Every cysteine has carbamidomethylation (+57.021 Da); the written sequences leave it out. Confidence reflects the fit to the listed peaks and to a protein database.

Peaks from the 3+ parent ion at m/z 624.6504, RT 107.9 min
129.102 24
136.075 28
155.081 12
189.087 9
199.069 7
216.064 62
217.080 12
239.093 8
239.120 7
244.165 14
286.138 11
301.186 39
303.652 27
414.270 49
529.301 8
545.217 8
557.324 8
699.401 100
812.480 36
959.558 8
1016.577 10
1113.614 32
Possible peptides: {"DTEGAAVDPGFLGLDIGPK": "confident"}
Mods: none
Error: -1.0 ppm
Explained intensity: 74%
Source protein: Phosphoglycerate kinase (pgk, Q8DVV2)
Protein positions: 284-302
Organism: Streptococcus mutans
Assignments:
* 129.10 = y1-H2O
* 155.08 = int. PG
* 189.09 = a2
* 199.07 = b2-H2O
* 217.08 = b2
* 244.17 = y2
* 286.14 = int. AVD
* 301.19 = y3
* 414.27 = y4
* 529.30 = y5
* 545.22 = b6
* 557.32 = y11²⁺
* 699.40 = y7
* 812.48 = y8
* 959.56 = y9
* 1016.58 = y10
* 1113.61 = y11

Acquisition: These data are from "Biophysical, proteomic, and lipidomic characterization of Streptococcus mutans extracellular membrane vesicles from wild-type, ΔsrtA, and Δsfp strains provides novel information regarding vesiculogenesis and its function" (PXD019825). The sample was sourced from Streptococcus mutans serotype C. Recorded for this sample: material: cytoplasmic membrane; medium: Terleckyj defined medium; genotype: sfp deletion. Digestion of the proteins employed trypsin. Spectrometer: Q Exactive HF.